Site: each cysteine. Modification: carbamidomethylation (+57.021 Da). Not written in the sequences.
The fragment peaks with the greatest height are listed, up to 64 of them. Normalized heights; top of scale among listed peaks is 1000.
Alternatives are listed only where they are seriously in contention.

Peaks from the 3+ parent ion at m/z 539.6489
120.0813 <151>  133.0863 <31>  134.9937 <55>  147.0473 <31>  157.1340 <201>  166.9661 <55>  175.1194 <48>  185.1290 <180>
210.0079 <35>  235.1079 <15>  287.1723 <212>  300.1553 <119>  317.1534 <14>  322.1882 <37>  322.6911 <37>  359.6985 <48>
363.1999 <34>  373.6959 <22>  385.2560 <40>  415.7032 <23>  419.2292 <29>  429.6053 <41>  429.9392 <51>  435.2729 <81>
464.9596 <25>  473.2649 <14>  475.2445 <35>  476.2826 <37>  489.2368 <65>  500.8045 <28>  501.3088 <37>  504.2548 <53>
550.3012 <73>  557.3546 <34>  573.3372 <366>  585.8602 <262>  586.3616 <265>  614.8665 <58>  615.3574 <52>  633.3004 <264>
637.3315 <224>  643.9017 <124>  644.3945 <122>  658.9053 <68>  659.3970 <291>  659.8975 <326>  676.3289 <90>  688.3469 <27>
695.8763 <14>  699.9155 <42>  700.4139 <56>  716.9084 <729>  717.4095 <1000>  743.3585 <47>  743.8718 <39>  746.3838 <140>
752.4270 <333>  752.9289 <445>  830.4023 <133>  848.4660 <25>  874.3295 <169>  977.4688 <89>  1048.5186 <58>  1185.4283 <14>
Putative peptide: LADFGLARAFGIPIR
Reliability: 99%
Not ruled out: none found
PTMs: none; Elemental formula: C76H121N21O18; Protein: Cyclin-dependent kinase 1 (CDK1, P06493); Residues: 144-158; Measured neutral mass: 1615.925 Da; Order not shown by the fragments: A7-I12, P13-I14
Fragment annotation:
m/z 175.1194: y1
m/z 385.2560: y3
m/z 500.8045: y9(2+)
m/z 557.3546: y10(2+)
m/z 585.8602: y11(2+)
m/z 659.3970: y12(2+)
m/z 716.9084: y13(2+)
m/z 752.4270: y14(2+)
m/z 185.1290: b2
m/z 300.1553: b3
m/z 157.1340: a2
m/z 120.0813: F immonium
m/z 586.3616: y11(2+) iso1
m/z 659.8975: y12(2+) iso1
m/z 717.4095: y13(2+) iso1
m/z 752.9289: y14(2+) iso1

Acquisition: The sample comes from Homo sapiens. enzyme=trypsin. Precursor fragmentation: HCD.